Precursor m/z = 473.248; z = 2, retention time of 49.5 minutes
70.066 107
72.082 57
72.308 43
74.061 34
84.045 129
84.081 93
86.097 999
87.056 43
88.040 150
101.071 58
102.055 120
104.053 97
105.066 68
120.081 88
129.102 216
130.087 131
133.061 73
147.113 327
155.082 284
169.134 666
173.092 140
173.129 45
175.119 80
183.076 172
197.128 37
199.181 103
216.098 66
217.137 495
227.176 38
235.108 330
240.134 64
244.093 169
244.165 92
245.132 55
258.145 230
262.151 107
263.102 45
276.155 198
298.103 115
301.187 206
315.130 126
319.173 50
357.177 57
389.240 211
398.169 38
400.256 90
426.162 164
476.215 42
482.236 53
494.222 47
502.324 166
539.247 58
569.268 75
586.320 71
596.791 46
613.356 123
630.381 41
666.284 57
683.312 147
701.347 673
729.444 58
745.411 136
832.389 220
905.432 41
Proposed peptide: EADQLLEK [99%]
Theoretical neutral mass: 944.4815 Da | Explained intensity: 44% | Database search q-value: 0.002 | Precursor neutral mass: 944.481 Da
Matched peaks: 147.113 y(1) | 276.155 y(2) | 389.240 y(3) | 502.324 y(4) | 630.381 y(5) | 745.411 y(6) | 129.102 y(1)-H2O | 130.087 y(1)-NH3 | 258.145 y(2)-H2O | 613.356 y(5)-NH3 | 183.076 b(2)-H2O | 298.103 b(3)-H2O | 426.162 b(4)-H2O | 539.247 b(5)-H2O | 102.055 a(1) | 173.092 a(2) | 315.130 internal-ADQ | 357.177 internal-DQL | 84.045 imm. E-H2O | 84.081 imm. K-NH3 | 86.097 imm. L/I | 88.040 imm. D | 101.071 imm. Q
Further peaks fit a co-eluting peptide: DFNSYGSR [z=2] - 175.119 y(1) | 262.151 y(2) | 263.102 b(2) | 319.173 y(3) | 482.236 y(4) | 569.268 y(5) | 683.312 y(6)

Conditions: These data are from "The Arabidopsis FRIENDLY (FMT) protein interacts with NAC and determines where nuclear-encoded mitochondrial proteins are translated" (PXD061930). Derived from Arabidopsis thaliana. enzyme=trypsin. Analysis was carried out on Q Exactive Plus.